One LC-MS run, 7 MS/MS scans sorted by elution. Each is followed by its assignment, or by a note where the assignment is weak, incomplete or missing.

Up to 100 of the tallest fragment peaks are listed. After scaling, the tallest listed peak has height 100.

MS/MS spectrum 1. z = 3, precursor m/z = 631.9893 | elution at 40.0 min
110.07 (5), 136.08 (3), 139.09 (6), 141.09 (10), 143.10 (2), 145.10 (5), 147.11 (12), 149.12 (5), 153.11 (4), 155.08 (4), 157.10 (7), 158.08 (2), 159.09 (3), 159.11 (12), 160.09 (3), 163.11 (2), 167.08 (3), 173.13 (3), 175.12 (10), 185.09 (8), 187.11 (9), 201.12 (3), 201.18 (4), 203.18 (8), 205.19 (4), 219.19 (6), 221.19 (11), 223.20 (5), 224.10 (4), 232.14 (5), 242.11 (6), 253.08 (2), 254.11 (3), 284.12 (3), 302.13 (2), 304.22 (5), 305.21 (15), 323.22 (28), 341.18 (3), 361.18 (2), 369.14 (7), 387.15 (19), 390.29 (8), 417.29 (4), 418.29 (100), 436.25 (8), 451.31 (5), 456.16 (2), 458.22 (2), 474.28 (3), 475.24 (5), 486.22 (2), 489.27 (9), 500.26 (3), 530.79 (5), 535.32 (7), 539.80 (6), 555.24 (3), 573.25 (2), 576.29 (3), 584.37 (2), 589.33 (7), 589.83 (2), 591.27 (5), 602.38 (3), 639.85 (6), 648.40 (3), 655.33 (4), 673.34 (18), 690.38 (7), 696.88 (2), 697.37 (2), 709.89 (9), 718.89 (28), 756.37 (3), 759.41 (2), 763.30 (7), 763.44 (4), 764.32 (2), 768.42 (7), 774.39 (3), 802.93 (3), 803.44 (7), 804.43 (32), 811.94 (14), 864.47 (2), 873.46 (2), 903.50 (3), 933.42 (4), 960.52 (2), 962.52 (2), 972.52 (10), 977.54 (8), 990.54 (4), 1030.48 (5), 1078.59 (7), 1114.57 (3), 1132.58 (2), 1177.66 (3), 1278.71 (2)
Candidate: [iTRAQ8plex]-MVIDTPGLGDTEGER - fairly confident, 90%
Residues the ladder does not order: G7-D10, T11-E12, G13-E14
Ion assignments:
* 175.12 = y(1)
* 436.25 = b(1)
* 535.32 = b(2)
* 591.27 = y(5)
* 1030.48 = y(10)
* 933.42 = y(9)
* 763.44 = b(4)
* 648.40 = b(3)
* 573.25 = y(5)-H2O
* 361.18 = y(3)
* 864.47 = b(5)

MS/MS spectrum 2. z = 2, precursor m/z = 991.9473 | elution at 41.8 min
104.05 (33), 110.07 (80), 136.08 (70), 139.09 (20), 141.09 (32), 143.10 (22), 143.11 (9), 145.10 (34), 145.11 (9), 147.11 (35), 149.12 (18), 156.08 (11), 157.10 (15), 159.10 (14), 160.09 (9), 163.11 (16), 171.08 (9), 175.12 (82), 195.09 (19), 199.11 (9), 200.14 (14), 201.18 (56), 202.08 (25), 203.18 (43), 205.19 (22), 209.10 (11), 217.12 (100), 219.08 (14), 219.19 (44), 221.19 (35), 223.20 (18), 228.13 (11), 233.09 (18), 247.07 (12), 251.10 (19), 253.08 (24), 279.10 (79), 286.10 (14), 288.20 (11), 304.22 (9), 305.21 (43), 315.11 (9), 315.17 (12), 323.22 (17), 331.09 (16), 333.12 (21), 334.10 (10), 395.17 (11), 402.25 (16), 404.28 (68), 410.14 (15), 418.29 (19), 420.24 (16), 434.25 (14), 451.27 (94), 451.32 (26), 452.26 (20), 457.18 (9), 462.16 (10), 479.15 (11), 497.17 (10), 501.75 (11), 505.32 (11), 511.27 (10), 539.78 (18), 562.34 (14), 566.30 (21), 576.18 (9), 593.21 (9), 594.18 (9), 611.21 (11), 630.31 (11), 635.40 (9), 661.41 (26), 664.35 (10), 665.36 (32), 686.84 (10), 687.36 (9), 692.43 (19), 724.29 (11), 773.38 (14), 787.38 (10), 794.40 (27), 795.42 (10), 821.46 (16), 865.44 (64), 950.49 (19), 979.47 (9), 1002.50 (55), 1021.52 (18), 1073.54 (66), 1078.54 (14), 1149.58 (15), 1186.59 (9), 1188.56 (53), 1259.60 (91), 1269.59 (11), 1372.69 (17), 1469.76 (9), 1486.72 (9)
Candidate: YDMSNIADAHAEVDYLR - confident, 99%
Residues the ladder does not order: Y1-D2
Ion assignments:
* 451.27 = y(3)
* 1259.60 = y(11)
* 175.12 = y(1)
* 110.07 = imm. H
* 279.10 = b(2)
* 136.08 = imm. Y
* 1073.54 = y(9)
* 865.44 = y(7)
* 1002.50 = y(8)
* 1188.56 = y(10)
* 104.05 = imm. M
* 665.36 = y(5)
* 794.40 = y(6)
* 202.08 = int(SN)
* 566.30 = y(4)
* 333.12 = int(MSN)
* 251.10 = a(2)
* 1372.69 = y(12)
* 410.14 = b(3)
* 219.08 = int(MS)
* 200.14 = int(NI-CO)
* 315.17 = int(SNI)
* 247.07 = int(DM)
* 209.10 = int(AH)
* 611.21 = b(5)
* 724.29 = b(6)
* 479.15 = b(4)-H2O
* 228.13 = int(NI)
* 501.75 = y(8)(2+)
* 288.20 = y(2)
* 630.31 = y(11)(2+)
* 395.17 = int(ADAH)
* 686.84 = y(12)(2+)
* 497.17 = b(4)
* 787.38 = y(14)(2+)
* 593.21 = b(5)-H2O
* 315.11 = int(MSN-H2O)
* 1486.72 = y(13)
* 594.18 = b(5)-NH3

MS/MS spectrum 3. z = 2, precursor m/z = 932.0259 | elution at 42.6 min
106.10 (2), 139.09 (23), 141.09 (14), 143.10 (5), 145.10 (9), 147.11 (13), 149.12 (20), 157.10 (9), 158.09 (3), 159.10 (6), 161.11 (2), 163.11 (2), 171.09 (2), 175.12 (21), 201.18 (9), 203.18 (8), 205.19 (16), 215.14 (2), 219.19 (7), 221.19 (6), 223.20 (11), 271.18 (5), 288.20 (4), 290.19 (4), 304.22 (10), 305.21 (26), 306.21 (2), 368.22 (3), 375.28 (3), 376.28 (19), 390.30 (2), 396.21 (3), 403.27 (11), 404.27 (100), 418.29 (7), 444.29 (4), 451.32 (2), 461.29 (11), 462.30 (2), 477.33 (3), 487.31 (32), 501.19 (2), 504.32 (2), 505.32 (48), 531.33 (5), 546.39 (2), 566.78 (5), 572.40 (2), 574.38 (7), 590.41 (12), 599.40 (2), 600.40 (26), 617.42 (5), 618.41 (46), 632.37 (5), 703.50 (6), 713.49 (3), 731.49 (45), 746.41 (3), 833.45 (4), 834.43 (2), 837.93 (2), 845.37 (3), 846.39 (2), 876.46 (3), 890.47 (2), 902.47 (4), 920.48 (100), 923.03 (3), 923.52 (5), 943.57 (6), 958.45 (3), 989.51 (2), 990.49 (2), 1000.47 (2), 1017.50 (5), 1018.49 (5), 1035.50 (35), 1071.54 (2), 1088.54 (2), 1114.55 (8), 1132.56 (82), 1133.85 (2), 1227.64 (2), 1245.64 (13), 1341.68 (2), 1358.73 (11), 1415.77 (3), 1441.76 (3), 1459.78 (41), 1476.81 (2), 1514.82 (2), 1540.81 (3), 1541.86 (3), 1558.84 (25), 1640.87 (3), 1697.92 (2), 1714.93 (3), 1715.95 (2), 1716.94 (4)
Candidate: [iTRAQ8plex]-VTILPN[Deamidated]SSNTSGVLR - confident, 99%
Protein's organism: Penaeus vannamei
Residues the ladder does not order: none
Ion assignments:
* 920.48 = y(9)
* 404.27 = b(1)
* 1132.56 = y(11)
* 505.32 = b(2)
* 618.41 = b(3)
* 731.49 = b(4)
* 1459.78 = y(14)
* 1035.50 = y(10)
* 487.31 = b(2)-H2O
* 600.40 = b(3)-H2O
* 1558.84 = b(13)-NH3
* 175.12 = y(1)
* 376.28 = a(1)
* 1245.64 = y(12)
* 590.41 = a(3)
* 1358.73 = y(13)
* 157.10 = int(GV)
* 1114.55 = y(11)-H2O
* 703.50 = a(4)
* 943.57 = b(6)
* 531.33 = y(5)
* 923.52 = precursor-NH3(2+)
* 1017.50 = y(10)-H2O
* 566.78 = y(11)(2+)
* 271.18 = y(2)-NH3
* 1018.49 = y(10)-NH3
* 632.37 = y(6)
* 444.29 = y(4)
* 902.47 = y(9)-H2O
* 833.45 = y(8)
* 288.20 = y(2)
* 923.03 = precursor-H2O(2+)
* 477.33 = a(2)
* 158.09 = y(1)-NH3
* 746.41 = y(7)
* 713.49 = b(4)-H2O
* 1441.76 = y(14)-H2O
* 1227.64 = y(12)-H2O
* 501.19 = int(PN[Deamidated]SSN)
* 215.14 = int(TI)
* 1476.81 = b(12)
* 1341.68 = y(13)-NH3

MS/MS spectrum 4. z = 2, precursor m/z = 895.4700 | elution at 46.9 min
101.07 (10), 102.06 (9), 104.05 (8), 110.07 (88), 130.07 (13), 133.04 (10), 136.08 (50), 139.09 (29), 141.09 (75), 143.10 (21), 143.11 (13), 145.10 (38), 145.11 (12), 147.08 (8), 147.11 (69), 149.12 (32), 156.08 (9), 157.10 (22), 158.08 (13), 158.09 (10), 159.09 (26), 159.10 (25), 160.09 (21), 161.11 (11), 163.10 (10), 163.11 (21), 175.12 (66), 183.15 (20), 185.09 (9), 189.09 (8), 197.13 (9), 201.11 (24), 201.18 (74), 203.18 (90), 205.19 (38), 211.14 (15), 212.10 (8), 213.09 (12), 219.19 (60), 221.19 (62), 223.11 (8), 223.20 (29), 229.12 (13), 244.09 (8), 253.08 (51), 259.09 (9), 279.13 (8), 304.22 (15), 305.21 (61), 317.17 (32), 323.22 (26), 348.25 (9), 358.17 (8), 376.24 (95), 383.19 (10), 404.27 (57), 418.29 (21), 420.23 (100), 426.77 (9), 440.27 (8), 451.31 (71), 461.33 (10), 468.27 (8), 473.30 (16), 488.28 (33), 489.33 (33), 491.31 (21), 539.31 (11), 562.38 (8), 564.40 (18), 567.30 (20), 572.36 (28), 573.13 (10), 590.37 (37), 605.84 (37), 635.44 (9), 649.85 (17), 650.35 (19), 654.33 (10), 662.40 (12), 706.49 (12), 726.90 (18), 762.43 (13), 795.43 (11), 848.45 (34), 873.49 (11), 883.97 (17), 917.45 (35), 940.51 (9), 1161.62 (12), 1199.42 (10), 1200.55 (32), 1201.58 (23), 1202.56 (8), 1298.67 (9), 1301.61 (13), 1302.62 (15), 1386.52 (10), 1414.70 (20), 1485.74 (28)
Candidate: [iTRAQ8plex]-ALTPADWQDLAER - leaning, 80%; else other - doubtful, 20%
Ion assignments:
* 175.12 = y(1)
* 590.37 = b(3)
* 917.45 = y(7)
* 489.33 = b(2)
* 488.28 = y(4)
* 1200.55 = y(10)
* 572.36 = b(3)-H2O
* 159.09 = imm. W
* 1414.70 = y(12)
* 1302.62 = y(11) iso1
* 1301.61 = y(11)
* 873.49 = b(6)
* 101.07 = imm. Q
* 158.09 = y(1)-NH3
* 102.06 = imm. E
* 348.25 = a(1)
* 358.17 = y(3)-NH3
* 562.38 = a(3)

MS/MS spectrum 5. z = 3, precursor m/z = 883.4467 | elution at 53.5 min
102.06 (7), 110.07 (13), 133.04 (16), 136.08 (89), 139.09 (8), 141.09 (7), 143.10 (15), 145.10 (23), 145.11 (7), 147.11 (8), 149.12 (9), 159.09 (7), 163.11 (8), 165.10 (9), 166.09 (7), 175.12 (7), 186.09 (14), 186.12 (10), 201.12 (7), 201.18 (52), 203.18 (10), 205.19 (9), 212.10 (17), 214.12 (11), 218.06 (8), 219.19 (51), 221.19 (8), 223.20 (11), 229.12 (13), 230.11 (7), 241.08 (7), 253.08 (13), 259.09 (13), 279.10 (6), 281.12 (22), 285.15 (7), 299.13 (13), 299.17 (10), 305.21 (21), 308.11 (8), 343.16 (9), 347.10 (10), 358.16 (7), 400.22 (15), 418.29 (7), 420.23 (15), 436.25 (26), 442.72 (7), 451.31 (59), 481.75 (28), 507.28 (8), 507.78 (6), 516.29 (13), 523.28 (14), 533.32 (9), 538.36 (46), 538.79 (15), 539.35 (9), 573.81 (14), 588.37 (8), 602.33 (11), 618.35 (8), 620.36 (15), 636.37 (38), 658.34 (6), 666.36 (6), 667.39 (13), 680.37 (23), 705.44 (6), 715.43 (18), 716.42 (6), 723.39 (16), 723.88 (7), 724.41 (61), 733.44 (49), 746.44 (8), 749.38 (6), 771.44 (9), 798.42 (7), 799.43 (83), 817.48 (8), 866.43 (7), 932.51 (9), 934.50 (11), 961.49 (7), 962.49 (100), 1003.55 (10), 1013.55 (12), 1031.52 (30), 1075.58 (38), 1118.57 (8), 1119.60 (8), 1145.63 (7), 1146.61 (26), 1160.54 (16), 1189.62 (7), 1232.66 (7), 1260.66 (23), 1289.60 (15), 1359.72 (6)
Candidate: [iTRAQ8plex]-MSLYYIANVEEFC[Carbamidomethyl]GESK[iTRAQ8plex] - confident, 99%
Protein's organism: Penaeus vannamei
Residues the ladder does not order: E11-F12, E15-S16
Ion assignments:
* 962.49 = b(5)
* 136.08 = imm. Y
* 799.43 = b(4)
* 724.41 = y(4)
* 451.31 = y(1)
* 1075.58 = b(6)
* 636.37 = b(3)
* 436.25 = b(1)
* 1146.61 = b(7)
* 1260.66 = b(8)
* 1160.54 = y(7)
* 133.04 = imm. C(cam)
* 1289.60 = y(8)
* 186.09 = int(AN)
* 523.28 = b(2)
* 667.39 = y(3)
* 259.09 = int(EE)
* 229.12 = int(VE)
* 934.50 = a(5)
* 214.12 = int(NV)
* 186.12 = int(NV-CO)
* 299.17 = int(IAN)
* 347.10 = int(C[Carbamidomethyl]GE)
* 343.16 = int(NVE)
* 618.35 = b(3)-H2O
* 308.11 = int(FC[Carbamidomethyl])
* 218.06 = int(C[Carbamidomethyl]G)
* 1232.66 = a(8)
* 102.06 = imm. E
* 201.12 = int(SL)
* 241.08 = int(EE-H2O)
* 285.15 = int(ANV)
* 358.16 = int(VEE)
* 866.43 = y(5)-H2O
* 442.72 = y(5)(2+)
* 1359.72 = b(9)

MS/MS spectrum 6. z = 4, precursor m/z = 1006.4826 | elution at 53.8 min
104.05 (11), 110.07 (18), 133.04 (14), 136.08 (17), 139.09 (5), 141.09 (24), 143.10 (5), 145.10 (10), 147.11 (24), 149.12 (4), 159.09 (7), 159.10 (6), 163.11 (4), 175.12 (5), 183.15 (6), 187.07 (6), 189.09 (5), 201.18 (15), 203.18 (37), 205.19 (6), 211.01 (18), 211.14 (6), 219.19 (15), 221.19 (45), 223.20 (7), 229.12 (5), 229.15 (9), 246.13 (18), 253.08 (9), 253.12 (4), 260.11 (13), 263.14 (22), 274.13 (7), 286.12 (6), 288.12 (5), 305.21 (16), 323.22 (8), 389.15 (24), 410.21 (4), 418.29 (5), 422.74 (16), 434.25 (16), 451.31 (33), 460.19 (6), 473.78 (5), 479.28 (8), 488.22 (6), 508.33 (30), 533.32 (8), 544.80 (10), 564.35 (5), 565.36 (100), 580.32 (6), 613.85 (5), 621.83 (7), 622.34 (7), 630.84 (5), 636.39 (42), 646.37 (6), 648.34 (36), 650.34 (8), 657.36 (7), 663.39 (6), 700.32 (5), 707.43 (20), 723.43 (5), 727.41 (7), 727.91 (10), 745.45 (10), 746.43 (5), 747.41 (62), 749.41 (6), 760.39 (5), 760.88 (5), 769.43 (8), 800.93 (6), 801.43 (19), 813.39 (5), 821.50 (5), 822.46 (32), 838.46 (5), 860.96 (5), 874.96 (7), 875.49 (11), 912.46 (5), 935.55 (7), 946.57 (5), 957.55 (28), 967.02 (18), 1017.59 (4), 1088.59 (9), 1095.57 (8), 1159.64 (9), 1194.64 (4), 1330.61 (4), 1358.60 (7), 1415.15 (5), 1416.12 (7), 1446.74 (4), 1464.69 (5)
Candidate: [iTRAQ8plex]-Q[Deamidated]VDVPIM[Oxidation]TNDDC[Carbamidomethyl]DAVYGIVGN[Deamidated]GVVC[Carbamidomethyl]IDSEGGK[iTRAQ8plex] - leaning, 65%; else [iTRAQ8plex]-Q[Deamidated]VDVPIM[Oxidation]TN[Deamidated]DDC[Carbamidomethyl]DAVYGIVGNGVVC[Carbamidomethyl]IDSEGGK[iTRAQ8plex] - doubtful, 15%; else [iTRAQ8plex]-Q[Deamidated]VDVPIM[Oxidation]TNDDC[Carbamidomethyl]DAVYGIVGNGVVC[Carbamidomethyl]IDSEGGK[iTRAQ8plex] with an M+1 precursor - doubtful, 10%
Protein's organism: Penaeus vannamei
Ion assignments, assuming the first:
* 565.36 = y(3)
* 747.41 = b(4)
* 648.34 = b(3)
* 451.31 = y(1)
* 508.33 = y(2)
* 957.55 = b(6)
* 389.15 = int(C[Carbamidomethyl]ID)
* 136.08 = imm. Y
* 434.25 = b(1)
* 133.04 = imm. C(cam)
* 104.05 = imm. M
* 533.32 = b(2)
* 488.22 = int(VC[Carbamidomethyl]ID)

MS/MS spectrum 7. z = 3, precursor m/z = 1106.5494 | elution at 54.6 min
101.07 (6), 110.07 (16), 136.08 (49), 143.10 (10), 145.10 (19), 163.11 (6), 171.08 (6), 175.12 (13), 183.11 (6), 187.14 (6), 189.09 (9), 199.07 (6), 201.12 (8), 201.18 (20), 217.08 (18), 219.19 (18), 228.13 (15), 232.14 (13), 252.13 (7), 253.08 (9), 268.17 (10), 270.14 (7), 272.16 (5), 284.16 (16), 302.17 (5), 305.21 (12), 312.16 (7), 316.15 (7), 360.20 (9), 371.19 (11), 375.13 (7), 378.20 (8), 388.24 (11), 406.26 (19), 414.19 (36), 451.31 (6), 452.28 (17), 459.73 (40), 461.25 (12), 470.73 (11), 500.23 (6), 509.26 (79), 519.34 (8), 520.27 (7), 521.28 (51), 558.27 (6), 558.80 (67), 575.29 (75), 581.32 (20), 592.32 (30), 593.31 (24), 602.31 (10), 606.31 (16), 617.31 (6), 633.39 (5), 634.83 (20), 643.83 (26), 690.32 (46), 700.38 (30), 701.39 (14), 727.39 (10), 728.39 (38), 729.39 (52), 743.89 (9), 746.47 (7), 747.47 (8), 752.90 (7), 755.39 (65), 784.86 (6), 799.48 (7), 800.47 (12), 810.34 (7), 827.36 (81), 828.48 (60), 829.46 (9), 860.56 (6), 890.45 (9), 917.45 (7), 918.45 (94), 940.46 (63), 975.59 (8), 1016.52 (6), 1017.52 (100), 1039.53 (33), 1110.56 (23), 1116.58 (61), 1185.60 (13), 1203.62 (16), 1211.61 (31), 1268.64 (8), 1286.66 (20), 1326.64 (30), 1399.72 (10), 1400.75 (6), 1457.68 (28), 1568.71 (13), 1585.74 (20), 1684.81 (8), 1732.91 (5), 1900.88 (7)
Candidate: [iTRAQ8plex]-TDAYYVVSTLSEVQMDTAVIHDNTQGR - confident, 99%
Protein's organism: Penaeus vannamei
Residues the ladder does not order: T9-L10, S11-E12
Ion assignments:
* 1017.52 = b(6)
* 918.45 = b(5)
* 575.29 = y(5)
* 755.39 = b(4)
* 940.46 = y(8)
* 1116.58 = b(7)
* 521.28 = b(2)
* 136.08 = imm. Y
* 690.32 = y(6)
* 414.19 = y(7)(2+)
* 1039.53 = y(9)
* 1211.61 = y(11)
* 592.32 = b(3)
* 1326.64 = y(12)
* 1457.68 = y(13)
* 1110.56 = y(10)
* 1585.74 = y(14)
* 1286.66 = b(9)-H2O
* 406.26 = b(1)
* 217.08 = int(SE)
* 284.16 = int(STL-H2O)
* 110.07 = imm. H
* 606.31 = y(11)(2+)
* 1203.62 = b(8)
* 228.13 = int(VQ)
* 175.12 = y(1)
* 1568.71 = y(14)-NH3
* 232.14 = y(2)
* 1185.60 = b(8)-H2O
* 461.25 = y(4)
* 470.73 = y(8)(2+)
* 727.39 = a(4)
* 360.20 = y(3)
* 890.45 = a(5)
* 189.09 = int(ST)
* 1684.81 = y(15)
* 201.12 = int(LS)
* 520.27 = y(9)(2+)
* 375.13 = int(QMD)
* 1900.88 = y(17)
* 316.15 = int(SEV)
* 784.86 = y(14)-NH3(2+)
* 101.07 = imm. Q
* 171.08 = int(ST-H2O)
* 199.07 = int(SE-H2O)
* 183.11 = int(LS-H2O)
* 272.16 = int(TAV)
* 302.17 = int(STL)
* 1732.91 = b(13)

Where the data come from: Source organism: Penaeus vannamei. Recorded for this sample: material: hepatopancreas; treatment: white spot syndrome virus infection; time: 12 h post infection. Enzymatic digestion was performed using trypsin. Measurements were performed with Q Exactive HF as the instrument.